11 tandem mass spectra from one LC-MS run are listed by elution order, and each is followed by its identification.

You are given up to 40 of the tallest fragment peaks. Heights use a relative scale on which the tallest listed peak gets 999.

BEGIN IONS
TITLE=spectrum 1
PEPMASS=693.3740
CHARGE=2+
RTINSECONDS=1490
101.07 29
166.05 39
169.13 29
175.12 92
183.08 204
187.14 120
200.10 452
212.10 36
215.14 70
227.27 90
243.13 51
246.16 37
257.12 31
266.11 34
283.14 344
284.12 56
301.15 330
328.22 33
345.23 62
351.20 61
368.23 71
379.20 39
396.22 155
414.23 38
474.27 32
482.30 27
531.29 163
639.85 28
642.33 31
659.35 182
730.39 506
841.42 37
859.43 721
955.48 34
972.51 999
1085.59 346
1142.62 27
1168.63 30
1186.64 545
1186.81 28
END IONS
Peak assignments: 175.12: y_1; 246.16: y_2; 345.23: y_3; 474.27: y_4; 531.29: y_5; 659.35: y_6; 730.39: y_7; 859.43: y_8; 972.51: y_9; 1085.59: y_10; 1186.64: y_11; 200.10: b_2; 301.15: b_3; 414.23: b_4; 642.33: y_6-17; 841.42: y_8-18; 955.48: y_9-17; 1168.63: y_11-18; 183.08: b_2-17; 283.14: b_3-18; 284.12: b_3-17; 396.22: b_4-18; 187.14: int. TI-28; 215.14: int. TI; 243.13: int. LE; 257.12: int. AQG; 328.22: int. TIL; 101.07: imm(Q)
Match: AQTILEAQGEVAR
Confidence: secure, 99%
Calculated monoisotopic mass: 1384.7310 Da; Explained intensity: 92%; Stretches of unproven order: A1-Q2

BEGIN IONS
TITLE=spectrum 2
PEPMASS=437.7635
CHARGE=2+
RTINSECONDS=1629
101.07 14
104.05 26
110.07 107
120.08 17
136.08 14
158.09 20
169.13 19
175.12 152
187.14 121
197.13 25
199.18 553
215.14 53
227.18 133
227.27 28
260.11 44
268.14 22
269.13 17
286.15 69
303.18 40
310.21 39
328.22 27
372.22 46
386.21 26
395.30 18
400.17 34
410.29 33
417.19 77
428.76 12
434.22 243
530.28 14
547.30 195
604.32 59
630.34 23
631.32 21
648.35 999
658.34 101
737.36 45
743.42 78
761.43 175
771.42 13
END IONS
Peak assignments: 175.12: y_1; 303.18: y_2; 434.22: y_3; 547.30: y_4; 648.35: y_5; 761.43: y_6; 227.18: b_2; 328.22: b_3; 158.09: y_1-17; 286.15: y_2-17; 417.19: y_3-17; 530.28: y_4-17; 630.34: y_5-18; 631.32: y_5-17; 743.42: y_6-18; 372.22: y_6-18^2; 310.21: b_3-18; 199.18: a_2; 428.76: precursor-18^2; 187.14: int. LT-28; 197.13: int. LT-18; 215.14: int. LT; 260.11: int. MQ; 101.07: imm(Q); 104.05: imm(M)
Match: LLTIMQR
Confidence: secure, 99%
Calculated monoisotopic mass: 873.5106 Da; Explained intensity: 85%; Stretches of unproven order: none

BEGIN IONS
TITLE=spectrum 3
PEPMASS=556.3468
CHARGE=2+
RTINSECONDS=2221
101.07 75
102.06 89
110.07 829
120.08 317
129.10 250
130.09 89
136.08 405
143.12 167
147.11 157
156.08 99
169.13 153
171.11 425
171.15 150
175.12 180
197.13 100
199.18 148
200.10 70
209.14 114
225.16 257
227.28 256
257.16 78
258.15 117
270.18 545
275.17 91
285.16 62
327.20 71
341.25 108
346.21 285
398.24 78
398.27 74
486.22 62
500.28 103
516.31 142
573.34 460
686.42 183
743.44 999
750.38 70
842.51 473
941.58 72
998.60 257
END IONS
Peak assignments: 147.11: y_1; 275.17: y_2; 346.21: y_3; 516.31: y_5; 573.34: y_6; 686.42: y_7; 743.44: y_8; 842.51: y_9; 941.58: y_10; 998.60: y_11; 171.11: b_2; 270.18: b_3; 129.10: y_1-18; 130.09: y_1-17; 257.16: y_2-18; 258.15: y_2-17; 143.12: a_2; 200.10: int. AQ; 285.16: int. GLGG; 327.20: int. VGLG; 101.07: imm(Q)
Match: IGVVGLGGIAQK
Confidence: secure, 99%
Calculated monoisotopic mass: 1110.6761 Da; Explained intensity: 59%; Stretches of unproven order: G8-I9

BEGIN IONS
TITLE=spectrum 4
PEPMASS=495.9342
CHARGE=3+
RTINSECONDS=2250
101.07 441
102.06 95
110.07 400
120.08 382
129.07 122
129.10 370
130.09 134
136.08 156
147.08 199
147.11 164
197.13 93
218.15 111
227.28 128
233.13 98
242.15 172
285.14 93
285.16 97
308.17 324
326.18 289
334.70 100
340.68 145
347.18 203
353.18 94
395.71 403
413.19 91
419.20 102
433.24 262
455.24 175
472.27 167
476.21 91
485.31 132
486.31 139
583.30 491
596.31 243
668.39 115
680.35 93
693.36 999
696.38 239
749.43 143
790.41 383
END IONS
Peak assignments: 147.11: y_1; 218.15: y_2; 433.24: y_4; 596.31: y_5; 693.36: y_6; 347.18: y_6^2; 790.41: y_7; 395.71: y_7^2; 308.17: b_3; 455.24: b_4; 583.30: b_5; 696.38: b_6; 129.10: y_1-18; 130.09: y_1-17; 668.39: a_6; 242.15: int. QL; 285.14: int. HF; 413.19: int. HFQ; 476.21: int. PYSQ; 101.07: imm(Q); 110.07: imm(H); 120.08: imm(F); 136.08: imm(Y)
Match: GLHFQLPPYSQAK
Confidence: secure, 99%
Calculated monoisotopic mass: 1484.7776 Da; Explained intensity: 74%; Stretches of unproven order: G1-H3, S10-Q11

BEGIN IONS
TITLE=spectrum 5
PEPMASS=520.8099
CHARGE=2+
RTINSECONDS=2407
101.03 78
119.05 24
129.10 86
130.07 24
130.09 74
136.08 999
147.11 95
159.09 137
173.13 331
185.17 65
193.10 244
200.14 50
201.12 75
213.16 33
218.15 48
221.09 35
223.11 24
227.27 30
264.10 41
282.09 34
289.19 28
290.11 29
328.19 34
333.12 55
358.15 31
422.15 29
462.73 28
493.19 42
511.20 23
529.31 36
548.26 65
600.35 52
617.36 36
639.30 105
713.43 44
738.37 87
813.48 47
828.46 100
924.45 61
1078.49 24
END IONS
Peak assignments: 529.31: y_5; 600.35: y_6; 713.43: y_7; 828.46: y_8; 213.16: b_2; 328.19: b_3; 185.17: a_2
Match: VLDLASPIGR
Confidence: probable, 90%
Calculated monoisotopic mass: 1039.6026 Da; Explained intensity: 10%; Stretches of unproven order: V1-L2, S6-R10

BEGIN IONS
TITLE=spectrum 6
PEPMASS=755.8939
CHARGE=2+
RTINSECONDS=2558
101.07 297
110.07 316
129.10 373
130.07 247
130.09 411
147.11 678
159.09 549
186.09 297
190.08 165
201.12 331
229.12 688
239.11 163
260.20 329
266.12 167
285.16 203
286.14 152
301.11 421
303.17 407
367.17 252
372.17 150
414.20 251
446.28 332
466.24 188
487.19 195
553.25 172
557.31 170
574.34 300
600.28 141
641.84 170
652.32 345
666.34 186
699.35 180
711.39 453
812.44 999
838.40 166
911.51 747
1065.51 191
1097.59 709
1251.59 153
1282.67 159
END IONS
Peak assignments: 147.11: y_1; 260.20: y_2; 446.28: y_3; 574.34: y_4; 711.39: y_5; 812.44: y_6; 911.51: y_7; 1097.59: y_8; 1282.67: y_10; 641.84: y_10^2; 229.12: b_2; 286.14: b_3; 414.20: b_4; 600.28: b_5; 699.35: b_6; 1065.51: b_9; 1251.59: b_10; 129.10: y_1-18; 130.09: y_1-17; 557.31: y_4-17; 201.12: a_2; 186.09: int. GQ; 239.11: int. TH; 266.12: int. HQ; 301.11: int. DGQ; 367.17: int. THQ; 372.17: int. GQW; 466.24: int. VTHQ; 487.19: int. DGQW; 553.25: int. THQW; 101.07: imm(Q); 110.07: imm(H); 159.09: imm(W)
Match: IDGQWVTHQWLK
Confidence: secure, 99%
Calculated monoisotopic mass: 1509.7728 Da; Explained intensity: 87%; Stretches of unproven order: I1-D2

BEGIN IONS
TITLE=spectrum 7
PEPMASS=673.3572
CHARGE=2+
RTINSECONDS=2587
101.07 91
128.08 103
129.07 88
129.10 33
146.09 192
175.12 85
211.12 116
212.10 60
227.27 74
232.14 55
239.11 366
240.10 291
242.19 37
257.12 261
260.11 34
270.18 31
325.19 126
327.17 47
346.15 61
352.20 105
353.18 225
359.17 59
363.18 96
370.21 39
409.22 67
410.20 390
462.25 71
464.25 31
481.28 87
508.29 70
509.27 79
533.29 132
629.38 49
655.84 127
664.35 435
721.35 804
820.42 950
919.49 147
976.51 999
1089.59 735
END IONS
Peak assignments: 175.12: y_1; 232.14: y_2; 363.18: y_3; 462.25: y_4; 533.29: y_5; 721.35: y_7; 820.42: y_8; 919.49: y_9; 976.51: y_10; 1089.59: y_11; 257.12: b_2; 370.21: b_3; 346.15: y_3-17; 239.11: b_2-18; 240.10: b_2-17; 352.20: b_3-18; 353.18: b_3-17; 409.22: b_4-18; 410.20: b_4-17; 508.29: b_5-18; 509.27: b_5-17; 101.07: a_1; 664.35: precursor-18^2; 260.11: int. GMA; 270.18: int. IGV; 359.17: int. VGMA
Match: QQIGVVGMAVMGR
Confidence: secure, 99%
Calculated monoisotopic mass: 1344.7006 Da; Explained intensity: 85%; Stretches of unproven order: G7-M8

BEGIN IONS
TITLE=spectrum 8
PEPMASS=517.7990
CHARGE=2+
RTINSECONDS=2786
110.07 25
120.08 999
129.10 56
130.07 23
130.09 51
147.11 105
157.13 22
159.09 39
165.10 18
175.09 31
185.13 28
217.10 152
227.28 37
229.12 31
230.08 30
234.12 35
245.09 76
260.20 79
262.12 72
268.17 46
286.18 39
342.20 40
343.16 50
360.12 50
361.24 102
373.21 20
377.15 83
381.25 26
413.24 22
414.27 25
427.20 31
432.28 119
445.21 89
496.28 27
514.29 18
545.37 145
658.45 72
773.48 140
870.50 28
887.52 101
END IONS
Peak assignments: 147.11: y_1; 260.20: y_2; 361.24: y_3; 432.28: y_4; 545.37: y_5; 658.45: y_6; 773.48: y_7; 887.52: y_8; 262.12: b_2; 377.15: b_3; 129.10: y_1-18; 130.09: y_1-17; 414.27: y_4-18; 870.50: y_8-17; 245.09: b_2-17; 360.12: b_3-17; 234.12: a_2; 157.13: int. LA-28; 185.13: int. LA; 229.12: int. DL; 230.08: int. ND; 268.17: int. LAT-18; 286.18: int. LAT; 342.20: int. DLL; 343.16: int. NDL; 413.24: int. DLLA; 120.08: imm(F)
Match: FNDLLATLK
Confidence: secure, 99%
Calculated monoisotopic mass: 1033.5808 Da; Explained intensity: 83%; Stretches of unproven order: none

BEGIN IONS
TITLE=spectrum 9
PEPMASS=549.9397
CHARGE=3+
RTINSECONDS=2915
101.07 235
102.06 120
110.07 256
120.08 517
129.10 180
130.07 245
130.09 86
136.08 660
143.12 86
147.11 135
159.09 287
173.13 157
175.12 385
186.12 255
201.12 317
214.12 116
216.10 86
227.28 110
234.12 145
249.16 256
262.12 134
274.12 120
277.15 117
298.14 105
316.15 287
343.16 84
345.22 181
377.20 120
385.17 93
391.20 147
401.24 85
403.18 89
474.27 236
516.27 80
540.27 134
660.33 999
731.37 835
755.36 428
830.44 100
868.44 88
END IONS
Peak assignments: 147.11: y_1; 377.20: y_3; 540.27: y_4; 755.36: y_6; 868.44: y_7; 277.15: b_2; 391.20: b_3; 129.10: y_1-18; 130.09: y_1-17; 249.16: a_2; 101.07: imm(Q); 102.06: imm(E); 120.08: imm(F); 136.08: imm(Y)
Match: YLNFNQLSQYTEK
Confidence: secure, 99%
Calculated monoisotopic mass: 1646.7940 Da; Explained intensity: 35%; Stretches of unproven order: Y1-L2, F4-Q6, S8-Q9, T11-E12

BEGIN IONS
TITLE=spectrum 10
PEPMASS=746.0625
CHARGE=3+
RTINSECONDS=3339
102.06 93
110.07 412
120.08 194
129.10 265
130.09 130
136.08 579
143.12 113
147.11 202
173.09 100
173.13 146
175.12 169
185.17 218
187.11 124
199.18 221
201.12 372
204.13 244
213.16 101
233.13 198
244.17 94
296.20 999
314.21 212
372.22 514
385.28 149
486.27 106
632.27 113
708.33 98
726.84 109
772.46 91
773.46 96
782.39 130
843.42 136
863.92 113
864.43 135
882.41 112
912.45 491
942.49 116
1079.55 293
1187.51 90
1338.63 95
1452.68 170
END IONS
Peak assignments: 147.11: y_1; 204.13: y_2; 372.22: y_4; 486.27: y_5; 843.42: y_8; 942.49: y_9; 1079.55: y_10; 782.39: y_15^2; 863.92: y_16^2; 912.45: y_17^2; 201.12: b_2; 314.21: b_3; 129.10: y_1-18; 130.09: y_1-17; 187.11: y_2-17; 296.20: b_3-18; 173.13: a_2; 185.17: int. LV-28; 213.16: int. LV; 632.27: int. PYGNEA; 102.06: imm(E); 110.07: imm(H); 136.08: imm(Y); 864.43: y_16^2 13C
Match: LSLVPYGNEAIHVDELNPAGK
Confidence: secure, 99%
Calculated monoisotopic mass: 2235.1535 Da; Explained intensity: 75%; Stretches of unproven order: L1-S2, G7-I11, D14-L16, P18-A19

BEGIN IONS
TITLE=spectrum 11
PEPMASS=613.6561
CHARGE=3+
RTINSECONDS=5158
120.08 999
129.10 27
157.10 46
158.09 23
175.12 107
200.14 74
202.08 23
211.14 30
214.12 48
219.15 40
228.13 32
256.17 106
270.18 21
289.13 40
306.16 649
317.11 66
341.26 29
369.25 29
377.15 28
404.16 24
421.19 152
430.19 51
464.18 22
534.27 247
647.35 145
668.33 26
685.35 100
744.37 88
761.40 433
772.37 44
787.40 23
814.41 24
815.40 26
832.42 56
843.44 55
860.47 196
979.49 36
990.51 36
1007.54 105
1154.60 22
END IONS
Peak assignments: 175.12: y_1; 306.16: y_2; 421.19: y_3; 534.27: y_4; 647.35: y_5; 761.40: y_6; 860.47: y_7; 1007.54: y_8; 1154.60: y_9; 157.10: b_2; 256.17: b_3; 369.25: b_4; 685.35: b_7; 832.42: b_8; 979.49: b_9; 158.09: y_1-17; 289.13: y_2-17; 404.16: y_3-17; 744.37: y_6-17; 843.44: y_7-17; 990.51: y_8-17; 668.33: b_7-17; 814.41: b_8-18; 815.40: b_8-17; 129.10: a_2; 341.26: a_4; 200.14: int. NL-28; 202.08: int. SN; 214.12: int. VN; 228.13: int. NL; 270.18: int. GVL; 317.11: int. SND; 377.15: int. NDF; 430.19: int. LSND; 464.18: int. SNDF; 120.08: imm(F)
Match: VGVLSNDFFVNLLDMR
Confidence: secure, 99%
Calculated monoisotopic mass: 1837.9397 Da; Explained intensity: 97%; Stretches of unproven order: V1-G2, S5-D7

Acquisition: Digestion enzyme: trypsin. Fragmentation = HCD.